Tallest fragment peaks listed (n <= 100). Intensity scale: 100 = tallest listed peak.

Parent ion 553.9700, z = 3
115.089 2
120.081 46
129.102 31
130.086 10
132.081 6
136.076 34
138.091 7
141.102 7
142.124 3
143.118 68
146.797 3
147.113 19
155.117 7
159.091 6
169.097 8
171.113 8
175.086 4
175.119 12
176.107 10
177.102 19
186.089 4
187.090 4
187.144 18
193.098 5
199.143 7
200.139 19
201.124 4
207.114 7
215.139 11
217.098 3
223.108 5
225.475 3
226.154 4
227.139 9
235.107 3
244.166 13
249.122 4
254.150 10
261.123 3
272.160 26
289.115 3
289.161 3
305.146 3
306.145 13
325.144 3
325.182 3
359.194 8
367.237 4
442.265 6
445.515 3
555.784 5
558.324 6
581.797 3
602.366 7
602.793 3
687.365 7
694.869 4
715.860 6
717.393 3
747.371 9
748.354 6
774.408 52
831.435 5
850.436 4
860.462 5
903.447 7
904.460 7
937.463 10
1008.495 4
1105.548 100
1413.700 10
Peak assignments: y1 at 147.113, y3 at 359.194, y5 at 558.324, y6 at 687.365, y7 at 850.436, y8 at 937.463, y9 at 1008.495, y10 at 1105.548, y13++ at 694.869, b1 at 171.113, b2 at 272.160, b4 at 442.265, y1-H2O at 129.102, y1-NH3 at 130.086, b2-H2O at 254.150, b3-H2O at 367.237, a1 at 143.118, a2 at 244.166, internal PA-CO at 141.102, internal PA at 169.097, internal TI-CO at 187.144, internal AK at 200.139, internal TI at 215.139, internal KP at 226.154, imm. Y at 136.076
Potential peptides:
1) (cam)-ITIGLPASYEAKPDK - 0.70
2) (cam)-ITIGLPASYEAKDPK - 0.15
Precursor neutral mass: 1658.888 Da

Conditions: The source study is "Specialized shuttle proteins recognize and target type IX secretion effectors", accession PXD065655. The biological source of the sample is Flavobacterium johnsoniae. The sample: strain: CJ1827 (streptomycin-resistant derivative of ATCC 17061); material: cell lysate; medium: Casitone Yeast Extract (CYE); extract: anti-GFP co-immunoprecipitation after DSSO cross-linking. Proteins were subjected to digestion with trypsin. Data were collected on Q Exactive Plus. Fragment peaks have been charge-reduced to 1+ wherever their charge could be determined.